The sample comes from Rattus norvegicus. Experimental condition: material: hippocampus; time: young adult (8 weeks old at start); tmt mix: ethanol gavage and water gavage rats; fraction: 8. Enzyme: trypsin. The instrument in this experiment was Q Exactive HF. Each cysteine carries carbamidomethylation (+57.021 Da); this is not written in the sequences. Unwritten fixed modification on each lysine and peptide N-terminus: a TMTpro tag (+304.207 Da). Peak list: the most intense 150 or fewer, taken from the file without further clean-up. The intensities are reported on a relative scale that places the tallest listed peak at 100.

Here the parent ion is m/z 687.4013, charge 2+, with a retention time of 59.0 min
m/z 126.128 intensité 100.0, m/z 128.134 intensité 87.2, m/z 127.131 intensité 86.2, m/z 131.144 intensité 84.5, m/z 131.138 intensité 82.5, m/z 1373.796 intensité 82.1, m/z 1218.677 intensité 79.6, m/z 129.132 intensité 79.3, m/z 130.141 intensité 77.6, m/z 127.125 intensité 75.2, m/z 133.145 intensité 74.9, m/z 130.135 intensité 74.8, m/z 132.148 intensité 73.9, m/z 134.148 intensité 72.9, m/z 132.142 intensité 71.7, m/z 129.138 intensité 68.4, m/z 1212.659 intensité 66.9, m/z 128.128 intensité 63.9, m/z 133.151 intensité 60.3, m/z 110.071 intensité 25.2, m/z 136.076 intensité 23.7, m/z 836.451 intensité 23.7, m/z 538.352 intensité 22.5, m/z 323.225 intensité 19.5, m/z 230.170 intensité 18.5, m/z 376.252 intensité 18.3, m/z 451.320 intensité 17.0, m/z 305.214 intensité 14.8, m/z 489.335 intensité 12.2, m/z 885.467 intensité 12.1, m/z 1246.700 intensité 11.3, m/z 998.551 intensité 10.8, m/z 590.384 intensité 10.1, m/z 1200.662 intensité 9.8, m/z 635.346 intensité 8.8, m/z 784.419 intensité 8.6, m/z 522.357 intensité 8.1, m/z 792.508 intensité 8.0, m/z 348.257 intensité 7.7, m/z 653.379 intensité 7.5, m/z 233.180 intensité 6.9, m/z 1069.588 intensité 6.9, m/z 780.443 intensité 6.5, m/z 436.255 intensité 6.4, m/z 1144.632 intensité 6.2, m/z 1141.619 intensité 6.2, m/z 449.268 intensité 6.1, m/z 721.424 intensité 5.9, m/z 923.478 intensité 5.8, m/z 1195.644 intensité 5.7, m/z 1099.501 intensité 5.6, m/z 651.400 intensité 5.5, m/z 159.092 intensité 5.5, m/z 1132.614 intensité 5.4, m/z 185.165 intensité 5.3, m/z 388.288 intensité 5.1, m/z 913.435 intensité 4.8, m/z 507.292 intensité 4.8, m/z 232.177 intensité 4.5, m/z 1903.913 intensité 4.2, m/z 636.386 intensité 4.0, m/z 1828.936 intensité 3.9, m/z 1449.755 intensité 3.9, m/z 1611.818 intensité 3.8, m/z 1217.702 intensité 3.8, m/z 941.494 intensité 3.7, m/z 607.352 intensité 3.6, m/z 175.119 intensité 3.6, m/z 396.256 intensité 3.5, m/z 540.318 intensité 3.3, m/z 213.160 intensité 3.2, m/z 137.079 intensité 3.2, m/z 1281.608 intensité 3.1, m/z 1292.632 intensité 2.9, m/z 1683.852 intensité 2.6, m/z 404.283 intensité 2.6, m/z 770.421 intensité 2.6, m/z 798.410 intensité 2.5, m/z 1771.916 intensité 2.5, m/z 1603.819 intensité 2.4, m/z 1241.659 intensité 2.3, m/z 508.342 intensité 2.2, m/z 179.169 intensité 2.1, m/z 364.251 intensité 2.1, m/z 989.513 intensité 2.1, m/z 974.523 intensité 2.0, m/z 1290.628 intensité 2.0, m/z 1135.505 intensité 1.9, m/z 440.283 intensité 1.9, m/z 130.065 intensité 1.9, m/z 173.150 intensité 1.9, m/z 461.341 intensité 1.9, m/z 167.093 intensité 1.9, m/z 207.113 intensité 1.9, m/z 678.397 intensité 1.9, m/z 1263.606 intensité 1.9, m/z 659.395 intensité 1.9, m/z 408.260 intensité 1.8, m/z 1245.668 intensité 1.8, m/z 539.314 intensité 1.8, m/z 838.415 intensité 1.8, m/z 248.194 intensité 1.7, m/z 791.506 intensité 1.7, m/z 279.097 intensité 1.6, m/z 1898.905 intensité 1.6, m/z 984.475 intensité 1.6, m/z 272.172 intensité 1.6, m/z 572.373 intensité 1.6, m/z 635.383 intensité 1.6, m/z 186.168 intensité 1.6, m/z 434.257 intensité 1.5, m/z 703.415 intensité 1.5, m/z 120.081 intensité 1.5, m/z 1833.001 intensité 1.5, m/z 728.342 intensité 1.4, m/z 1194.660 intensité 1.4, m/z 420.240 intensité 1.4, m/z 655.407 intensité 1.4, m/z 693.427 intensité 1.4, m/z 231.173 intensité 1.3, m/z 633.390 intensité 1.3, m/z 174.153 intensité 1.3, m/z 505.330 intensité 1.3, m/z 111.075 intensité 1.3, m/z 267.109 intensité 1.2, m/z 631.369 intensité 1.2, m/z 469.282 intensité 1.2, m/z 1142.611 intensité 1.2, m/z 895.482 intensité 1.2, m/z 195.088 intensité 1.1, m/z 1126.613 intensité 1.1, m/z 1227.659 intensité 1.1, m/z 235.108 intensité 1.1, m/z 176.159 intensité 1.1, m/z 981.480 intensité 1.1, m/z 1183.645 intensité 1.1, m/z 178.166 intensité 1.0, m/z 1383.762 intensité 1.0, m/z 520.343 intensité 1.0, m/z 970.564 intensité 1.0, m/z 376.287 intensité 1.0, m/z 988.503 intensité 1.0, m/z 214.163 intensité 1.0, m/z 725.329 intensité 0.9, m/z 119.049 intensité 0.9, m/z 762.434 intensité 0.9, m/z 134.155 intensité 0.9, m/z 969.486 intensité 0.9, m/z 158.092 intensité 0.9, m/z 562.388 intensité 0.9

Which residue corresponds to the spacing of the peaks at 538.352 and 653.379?
Subtraction gives 115.027, which matches the residue mass of aspartate (D) (115.027).

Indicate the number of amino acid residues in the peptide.
It contains 7 residues.

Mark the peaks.
y1 451.320
y2 538.352
y3 653.379
y4 784.419
y5 885.467
y6 998.551
b1 376.252
b2 489.335
b3 590.384
b4 721.424
b5 836.451
b6 923.478
y2-H2O 520.343
b3-H2O 572.373
b4-H2O 703.415
a1 348.257
a2 461.341
a3 562.388
a4 693.427
a6 895.482
p-H2O^2 678.397
p 1373.796
tag ion 305.214
reporter ion 126.128
reporter ion 127.125
reporter ion 127.131
reporter ion 128.128
reporter ion 128.134
reporter ion 129.132
reporter ion 129.138
reporter ion 130.135
reporter ion 130.141
reporter ion 131.138
reporter ion 131.144
reporter ion 132.142
reporter ion 132.148
reporter ion 133.145
reporter ion 133.151
reporter ion 134.148
reporter ion 134.155

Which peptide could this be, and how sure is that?
ALTMDSK
Posterior probability: 99%

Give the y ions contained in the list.
y1, y2, y3, y4, y5 and y6.

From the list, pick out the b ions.
b1, b2, b3, b4, b5 and b6.

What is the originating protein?
Neurotrophic factor BDNF precursor form (Bdnf, P23363), residues 219 to 225 (not unique: other genes encoding it, 1).

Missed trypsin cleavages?
No missed sites.